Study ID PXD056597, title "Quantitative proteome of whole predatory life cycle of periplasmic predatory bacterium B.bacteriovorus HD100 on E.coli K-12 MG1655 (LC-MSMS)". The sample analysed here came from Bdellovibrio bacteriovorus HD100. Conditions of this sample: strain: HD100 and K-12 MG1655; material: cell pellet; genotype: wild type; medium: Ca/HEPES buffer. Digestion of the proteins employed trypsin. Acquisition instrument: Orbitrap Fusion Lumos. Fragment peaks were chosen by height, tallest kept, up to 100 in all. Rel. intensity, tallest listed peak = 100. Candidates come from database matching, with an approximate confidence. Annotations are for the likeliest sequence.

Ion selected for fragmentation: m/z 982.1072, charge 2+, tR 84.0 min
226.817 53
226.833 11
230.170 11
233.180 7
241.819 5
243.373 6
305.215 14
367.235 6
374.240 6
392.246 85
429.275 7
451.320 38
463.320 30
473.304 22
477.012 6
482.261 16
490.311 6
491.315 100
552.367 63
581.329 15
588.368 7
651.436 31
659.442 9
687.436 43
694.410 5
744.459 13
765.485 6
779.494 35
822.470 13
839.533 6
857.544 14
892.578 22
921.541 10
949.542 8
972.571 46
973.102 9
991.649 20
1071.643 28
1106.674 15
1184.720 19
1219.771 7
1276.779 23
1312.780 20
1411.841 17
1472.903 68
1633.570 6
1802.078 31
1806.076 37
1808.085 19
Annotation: {"intact tag": 305.215, "int(PVGL)": 367.235, "b1": 392.246, "y1": 451.320, "a2": 463.320, "b2-H2O": 473.304, "int(PVGLD)": 482.261, "b2": 491.315, "y2": 552.367, "int(PVGLDV)": 581.329, "b3": 588.368, "y3": 651.436, "a4": 659.442, "b4": 687.436, "b5": 744.459, "y4": 779.494, "b6-H2O": 839.533, "b6": 857.544, "y5": 892.578, "b7": 972.571, "precursor-H2O^2": 973.102, "y6": 991.649, "b8": 1071.643, "y7": 1106.674, "b9": 1184.720, "y9": 1276.779, "b10": 1312.780, "b11": 1411.841, "y11": 1472.903}
Best match: (+304.21)-SVPVGLDVLQVTK(+304.21) - near certain
Modified residues: a TMTpro tag on the N-terminus and a TMTpro tag on K13 | Theoretical neutral mass: 1962.2011 Da | Mass error: -0.6 ppm | Backbone bonds with an ion: 12 of 12 | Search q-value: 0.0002 | Residues the ladder does not order: none